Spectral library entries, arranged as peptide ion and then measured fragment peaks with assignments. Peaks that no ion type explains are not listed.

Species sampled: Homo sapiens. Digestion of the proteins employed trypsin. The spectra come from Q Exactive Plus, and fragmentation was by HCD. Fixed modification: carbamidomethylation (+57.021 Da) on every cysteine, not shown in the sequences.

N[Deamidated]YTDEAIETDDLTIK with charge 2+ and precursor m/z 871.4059
102.055 : 5 imm(E), 129.102 : 21 y1-H2O, 130.086 : 13 y1-NH3,
136.076 : 39 imm(Y), 147.113 : 33 y1, 157.133 : 4 internal-AI-CO,
185.127 : 5 internal-AI, 187.144 : 8 internal-LT-CO, 189.086 : 5 internal-TD-CO,
197.127 : 5 internal-LT-H2O, 199.070 : 5 internal-TD-H2O, 201.087 : 9 internal-EA,
201.123 : 9 internal-DL-CO, 215.140 : 7 internal-LT, 217.082 : 27 internal-TD,
229.116 : 5 internal-DL, 243.132 : 5 internal-IE, 245.076 : 10 internal-DE,
251.102 : 100 a2, 260.197 : 19 y2, 279.097 : 41 b2,
316.112 : 14 internal-DEA, 328.111 : 6 internal-TDE-H2O, 330.166 : 4 internal-DLT,
346.124 : 21 internal-TDE, 361.245 : 25 y3, 362.135 : 15 b3-H2O,
380.145 : 19 b3, 417.161 : 24 internal-TDEA, 459.208 : 3 internal-IETD,
461.154 : 10 internal-ETDD, 474.328 : 17 y4, 477.161 : 17 b4-H2O,
495.173 : 12 b4, 589.354 : 14 y5, 606.201 : 8 b5-H2O,
624.208 : 7 b5, 677.237 : 9 b6-H2O, 695.246 : 11 b6,
704.385 : 10 y6, 805.432 : 31 y7, 916.463 : 16 y8-H2O,
917.446 : 6 y8-NH3, 934.471 : 60 y8, 1047.555 : 45 y9,
1118.594 : 34 y10, 1247.641 : 12 y11, 1362.657 : 10 y12
Conf.: 99%